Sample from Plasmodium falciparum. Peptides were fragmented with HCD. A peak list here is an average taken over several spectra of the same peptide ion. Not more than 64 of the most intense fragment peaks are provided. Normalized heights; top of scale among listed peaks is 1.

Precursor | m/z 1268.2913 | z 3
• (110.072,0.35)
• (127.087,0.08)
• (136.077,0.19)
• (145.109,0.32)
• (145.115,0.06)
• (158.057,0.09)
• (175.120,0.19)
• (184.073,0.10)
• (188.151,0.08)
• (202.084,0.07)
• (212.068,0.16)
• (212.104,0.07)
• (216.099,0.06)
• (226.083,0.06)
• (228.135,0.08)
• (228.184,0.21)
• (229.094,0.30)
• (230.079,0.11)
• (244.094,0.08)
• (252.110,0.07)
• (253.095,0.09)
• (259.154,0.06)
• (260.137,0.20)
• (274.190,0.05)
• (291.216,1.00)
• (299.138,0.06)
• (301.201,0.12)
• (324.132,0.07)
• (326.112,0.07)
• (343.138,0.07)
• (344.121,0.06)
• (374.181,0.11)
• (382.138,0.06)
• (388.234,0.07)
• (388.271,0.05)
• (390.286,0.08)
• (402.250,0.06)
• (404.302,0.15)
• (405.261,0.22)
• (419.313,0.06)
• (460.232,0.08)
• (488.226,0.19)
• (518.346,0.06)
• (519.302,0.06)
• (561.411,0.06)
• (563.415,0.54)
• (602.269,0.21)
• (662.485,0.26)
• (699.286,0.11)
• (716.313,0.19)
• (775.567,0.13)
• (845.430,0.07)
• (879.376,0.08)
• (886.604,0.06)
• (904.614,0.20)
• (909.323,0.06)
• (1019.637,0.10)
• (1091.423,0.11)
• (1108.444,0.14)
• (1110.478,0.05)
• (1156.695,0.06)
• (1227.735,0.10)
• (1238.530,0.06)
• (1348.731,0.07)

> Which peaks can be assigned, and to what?
291.216 (y1), 563.415 (y2), 662.485 (y3), 775.567 (y4), 904.614 (y5), 1019.637 (y6), 1156.695 (y7), 1227.735 (y8), 260.137 (b1), 374.181 (b2), 488.226 (b3), 602.269 (b4), 716.313 (b5), 879.376 (b6), 1108.444 (b8), 274.190 (y1-NH3), 886.604 (y5-H2O), 699.286 (b5-NH3), 1091.423 (b8-NH3), 460.232 (a3), 202.084 (internal ND-CO), 216.099 (internal NE-CO), 226.083 (internal NE-H2O), 229.094 (internal NN), 230.079 (internal ND), 244.094 (internal NE), 253.095 (internal HD), 324.132 (internal DAH), 343.138 (internal NNN), 382.138 (internal HDE), 110.072 (Imm-H), 136.077 (Imm-Y), 145.109 (tag ion)

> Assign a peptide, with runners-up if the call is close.
[+144.1021]-DNNNNYNDIQNENRDLEQIDAHDEIVK[+144.1021]K[+144.1021]
Conf.: 99%

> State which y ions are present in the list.
y1, y2, y3, y4, y5, y6, y7 and y8.